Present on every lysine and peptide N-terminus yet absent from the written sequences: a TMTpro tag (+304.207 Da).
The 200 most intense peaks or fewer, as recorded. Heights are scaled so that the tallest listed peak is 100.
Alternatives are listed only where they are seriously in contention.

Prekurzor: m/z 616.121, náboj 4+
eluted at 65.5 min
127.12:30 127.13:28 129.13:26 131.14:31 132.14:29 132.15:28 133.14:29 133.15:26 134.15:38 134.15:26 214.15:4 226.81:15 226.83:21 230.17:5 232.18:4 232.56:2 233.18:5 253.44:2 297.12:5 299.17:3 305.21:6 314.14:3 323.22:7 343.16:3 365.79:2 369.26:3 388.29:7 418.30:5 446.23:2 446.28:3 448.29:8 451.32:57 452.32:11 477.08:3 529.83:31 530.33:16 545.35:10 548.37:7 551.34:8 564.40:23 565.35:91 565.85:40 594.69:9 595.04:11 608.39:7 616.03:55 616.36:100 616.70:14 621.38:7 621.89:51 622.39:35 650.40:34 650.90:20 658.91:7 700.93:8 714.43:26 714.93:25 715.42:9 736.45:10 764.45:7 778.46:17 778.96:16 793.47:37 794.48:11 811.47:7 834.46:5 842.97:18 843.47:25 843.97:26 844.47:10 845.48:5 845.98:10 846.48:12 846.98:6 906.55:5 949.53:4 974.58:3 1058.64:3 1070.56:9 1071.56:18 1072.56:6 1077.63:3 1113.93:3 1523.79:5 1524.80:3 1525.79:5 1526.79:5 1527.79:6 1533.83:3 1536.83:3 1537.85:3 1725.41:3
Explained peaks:
451.32,y(1) +K
564.40,y(2) +L
736.45,y(4) +GN[Deamidated]
793.47,y(5) +G
906.55,y(6) +I
369.26,b(1)^2 +K
448.29,b(3)^2 +AS
1058.64,b(4) +Y
529.83,b(4)^2
565.35,b(5)^2 +A
621.89,b(6)^2 +I
650.40,b(7)^2 +G
714.43,b(8)^2 +Q
778.46,b(9)^2 +Q
949.53,b(13)^2
343.16,IGGN[Deamidated] internal
305.21,whole tag
127.12,tag reporter
127.13,tag reporter
129.13,tag reporter
131.14,tag reporter
132.14,tag reporter
132.15,tag reporter
133.14,tag reporter
133.15,tag reporter
134.15,tag reporter
134.15,tag reporter
452.32,y(1) M+1
530.33,b(4)^2 M+1
565.85,b(5)^2 M+1
622.39,b(6)^2 M+1
650.90,b(7)^2 M+1
714.93,b(8)^2 M+1
715.42,b(8)^2 M+2
778.96,b(9)^2 M+1
794.48,y(5) M+1
Ranked matches:
  KASYAIGQQIGGN[Deamidated]LK [95%]
Theoretical neutral mass: 2460.4522 Da
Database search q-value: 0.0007
Protein's organism: Bdellovibrio bacteriovorus
Neutral mass: 2460.455 Da

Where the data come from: The protease here was trypsin. Recorded on Orbitrap Fusion Lumos.